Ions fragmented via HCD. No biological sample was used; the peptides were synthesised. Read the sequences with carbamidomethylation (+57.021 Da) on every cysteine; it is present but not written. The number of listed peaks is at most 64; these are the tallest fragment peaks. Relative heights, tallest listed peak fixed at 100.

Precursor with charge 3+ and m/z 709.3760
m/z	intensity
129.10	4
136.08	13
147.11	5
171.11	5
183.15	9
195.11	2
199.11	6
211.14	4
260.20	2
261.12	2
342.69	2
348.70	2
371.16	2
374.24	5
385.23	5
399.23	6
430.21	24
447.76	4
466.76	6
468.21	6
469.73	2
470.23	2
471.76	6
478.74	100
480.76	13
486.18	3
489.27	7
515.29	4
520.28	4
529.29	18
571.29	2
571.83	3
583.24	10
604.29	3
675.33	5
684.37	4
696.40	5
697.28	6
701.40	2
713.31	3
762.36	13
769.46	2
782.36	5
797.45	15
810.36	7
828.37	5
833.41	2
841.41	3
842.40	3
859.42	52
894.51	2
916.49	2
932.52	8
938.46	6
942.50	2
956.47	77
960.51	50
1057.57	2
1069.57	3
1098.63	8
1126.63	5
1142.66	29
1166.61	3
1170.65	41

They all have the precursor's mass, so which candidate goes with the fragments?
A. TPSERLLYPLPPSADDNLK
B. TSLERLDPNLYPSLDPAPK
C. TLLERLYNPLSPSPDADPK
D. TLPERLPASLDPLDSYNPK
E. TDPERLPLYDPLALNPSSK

(A)

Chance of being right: 99%
What each peak is: {"y9++": 478.74, "y9+": 956.47, "y8+": 859.42, "b8+": 960.51, "b10+": 1170.65, "a10+": 1142.66, "y8++": 430.21, "b9++": 529.29, "b7+": 797.45, "b8++": 480.76, "y7+": 762.36, "imm Y": 136.08, "internal PPSADD": 583.24, "internal PL-CO": 183.15, "a8+": 932.52, "y4+": 489.27, "internal PPSAD": 468.21, "y9-H2O+": 938.46, "b7++": 399.23, "b8-H2O++": 471.76, "b2+": 199.11, "y1+": 147.11, "y6+": 675.33, "a2+": 171.11, "y3+": 374.24, "internal PSERLL": 696.40, "y1-H2O+": 129.10, "b6+": 684.37, "internal PL": 211.14, "b9-H2O++": 520.28, "y5+": 604.29, "internal PSADD": 486.18, "y8-H2O+": 841.41, "y11+": 1166.61, "b9+": 1057.57, "a7+": 769.46, "internal PSAD": 371.16, "b6++": 342.69, "b5+": 571.29, "y9-H2O++": 469.73, "y2+": 260.20, "y9-NH3++": 470.23, "internal YP": 261.12, "b8-H2O+": 942.50, "internal PP": 195.11}